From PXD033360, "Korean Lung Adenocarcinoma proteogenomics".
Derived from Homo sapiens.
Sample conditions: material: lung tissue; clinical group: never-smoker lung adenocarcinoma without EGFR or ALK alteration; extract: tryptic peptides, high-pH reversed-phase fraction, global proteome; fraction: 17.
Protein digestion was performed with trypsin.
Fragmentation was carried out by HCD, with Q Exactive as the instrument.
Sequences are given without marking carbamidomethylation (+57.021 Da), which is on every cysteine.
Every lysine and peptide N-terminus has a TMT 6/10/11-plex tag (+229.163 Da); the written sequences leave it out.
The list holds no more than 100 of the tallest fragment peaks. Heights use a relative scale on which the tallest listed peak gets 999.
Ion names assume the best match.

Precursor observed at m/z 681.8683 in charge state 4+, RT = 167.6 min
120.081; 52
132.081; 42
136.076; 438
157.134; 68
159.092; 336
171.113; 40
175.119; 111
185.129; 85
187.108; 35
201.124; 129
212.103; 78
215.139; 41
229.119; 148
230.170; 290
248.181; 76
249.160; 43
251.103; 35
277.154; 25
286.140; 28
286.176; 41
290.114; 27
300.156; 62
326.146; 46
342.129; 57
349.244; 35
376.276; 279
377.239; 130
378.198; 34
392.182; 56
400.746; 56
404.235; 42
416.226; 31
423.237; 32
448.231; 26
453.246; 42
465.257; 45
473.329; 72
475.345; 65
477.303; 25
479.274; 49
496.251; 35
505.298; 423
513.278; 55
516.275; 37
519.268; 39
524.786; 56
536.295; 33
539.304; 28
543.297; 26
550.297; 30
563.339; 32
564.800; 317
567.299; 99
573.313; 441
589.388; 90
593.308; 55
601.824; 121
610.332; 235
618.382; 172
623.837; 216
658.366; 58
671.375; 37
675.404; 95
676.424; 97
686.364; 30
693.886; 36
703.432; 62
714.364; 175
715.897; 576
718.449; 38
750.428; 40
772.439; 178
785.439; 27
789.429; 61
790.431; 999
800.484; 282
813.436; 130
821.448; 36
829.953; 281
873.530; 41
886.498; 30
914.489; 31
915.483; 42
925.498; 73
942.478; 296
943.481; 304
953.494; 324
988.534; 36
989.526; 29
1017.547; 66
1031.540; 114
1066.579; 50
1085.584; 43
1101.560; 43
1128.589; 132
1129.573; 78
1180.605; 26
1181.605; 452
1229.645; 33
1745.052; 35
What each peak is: Imm-F at 120.081 | Imm-Y at 136.076 | internal-IA-CO at 157.134 | internal-IG at 171.113 | y1 at 175.119 | internal-IA at 185.129 | internal-LD-CO at 201.124 | internal-PN at 212.103 | internal-IT at 215.139 | internal-LD at 229.119 | tag ion at 230.170 | internal-YL-CO at 249.160 | internal-YL at 277.154 | internal-IGD at 286.140 | internal-AIT at 286.176 | internal-DIA at 300.156 | a1 at 349.244 | b1 at 377.239 | internal-DYL at 392.182 | y4 at 416.226 | internal-PPNR at 465.257 | a2 at 477.303 | y5-NH3 at 496.251 | b2 at 505.298 | y5 at 513.278 | y10-NH3²⁺ at 516.275 | y10²⁺ at 524.786 | internal-PPNRA at 536.295 | y11-NH3²⁺ at 564.800 | y11²⁺ at 573.313 | y6-NH3 at 593.308 | y6 at 610.332 | b3 at 618.382 | y12²⁺ at 623.837 | y13-H2O²⁺ at 671.375 | b4 at 675.404 | y14²⁺ at 715.897 | y15²⁺ at 772.439 | b5 at 790.431 | y16²⁺ at 829.953 | y17²⁺ at 886.498 | a6 at 925.498 | b6 at 953.494 | y10-NH3 at 1031.540 | b7 at 1066.579 | y11-NH3 at 1128.589 | b8 at 1181.605 | y12-NH3 at 1229.645
First choice: FQIGDYLDIAITPPNRAPPPSGR, probability 90%
Modified residues: only the fixed ones
Elemental formula: C121[13C]4H195N32[15N]O35
Theoretical neutral mass: 2723.4598 Da
Cleavages seen: 16 of 22
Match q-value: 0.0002
Protein: Histone deacetylase complex subunit SAP18 (SAP18, O00422)
Residues: 127-149
Species: Homo sapiens
Precursor neutral mass: 2723.444 Da